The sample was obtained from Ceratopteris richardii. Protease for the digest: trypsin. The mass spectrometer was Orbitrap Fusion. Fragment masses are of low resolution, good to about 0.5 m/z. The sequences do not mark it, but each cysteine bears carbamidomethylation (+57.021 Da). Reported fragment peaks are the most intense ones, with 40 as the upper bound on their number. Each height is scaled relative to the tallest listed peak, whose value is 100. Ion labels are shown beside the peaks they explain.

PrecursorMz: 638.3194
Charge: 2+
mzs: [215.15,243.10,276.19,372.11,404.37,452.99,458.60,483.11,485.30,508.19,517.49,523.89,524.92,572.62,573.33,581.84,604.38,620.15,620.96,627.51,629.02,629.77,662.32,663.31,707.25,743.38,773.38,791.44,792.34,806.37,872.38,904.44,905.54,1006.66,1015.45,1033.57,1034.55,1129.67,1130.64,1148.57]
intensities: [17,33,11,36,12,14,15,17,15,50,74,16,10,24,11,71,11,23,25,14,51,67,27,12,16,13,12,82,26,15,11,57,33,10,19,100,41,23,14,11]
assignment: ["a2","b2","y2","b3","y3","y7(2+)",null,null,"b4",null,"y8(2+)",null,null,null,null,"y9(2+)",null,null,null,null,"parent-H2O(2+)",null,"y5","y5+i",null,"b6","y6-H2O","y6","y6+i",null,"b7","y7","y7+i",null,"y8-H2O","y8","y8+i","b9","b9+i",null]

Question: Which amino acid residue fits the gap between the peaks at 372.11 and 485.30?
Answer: Observed difference: 113.19. Matching residue: leucine or isoleucine (L/I). Residue mass: 113.08.

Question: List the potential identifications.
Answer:
1. LEEIEEEKEK, probability 99%